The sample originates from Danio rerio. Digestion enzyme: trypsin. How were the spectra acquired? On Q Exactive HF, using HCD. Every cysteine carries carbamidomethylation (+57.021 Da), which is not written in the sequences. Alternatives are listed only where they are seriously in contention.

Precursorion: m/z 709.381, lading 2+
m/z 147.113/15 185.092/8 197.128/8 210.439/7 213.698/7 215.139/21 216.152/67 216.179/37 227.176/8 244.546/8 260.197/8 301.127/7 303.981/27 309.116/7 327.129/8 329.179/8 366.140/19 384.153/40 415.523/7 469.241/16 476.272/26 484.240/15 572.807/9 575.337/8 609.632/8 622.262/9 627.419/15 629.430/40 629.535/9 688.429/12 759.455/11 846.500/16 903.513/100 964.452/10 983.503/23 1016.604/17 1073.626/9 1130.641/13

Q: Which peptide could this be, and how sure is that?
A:
1) EGTGGIGSALVSELK - 0.99

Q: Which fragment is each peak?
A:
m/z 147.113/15 [y1] 185.092/8 [?] 197.128/8 [?] 210.439/7 [?] 213.698/7 [?] 215.139/21 [?] 216.152/67 [?] 216.179/37 [?] 227.176/8 [?] 244.546/8 [?] 260.197/8 [y2] 301.127/7 [?] 303.981/27 [?] 309.116/7 [?] 327.129/8 [b4-H2O] 329.179/8 [int. TGGI] 366.140/19 [?] 384.153/40 [b5-H2O] 415.523/7 [?] 469.241/16 [?] 476.272/26 [y4] 484.240/15 [?] 572.807/9 [?] 575.337/8 [y5] 609.632/8 [?] 622.262/9 [?] 627.419/15 [?] 629.430/40 [?] 629.535/9 [?] 688.429/12 [y6] 759.455/11 [y7] 846.500/16 [y8] 903.513/100 [y9] 964.452/10 [?] 983.503/23 [?] 1016.604/17 [y10] 1073.626/9 [y11] 1130.641/13 [y12]

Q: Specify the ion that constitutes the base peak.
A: At m/z 903.513 the ion is y9, which denotes the last 9 residues (GSALVSELK), charge 1+.

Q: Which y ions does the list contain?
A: y1, y2, y4, y5, y6, y7, y8, y9, y10, y11 and y12.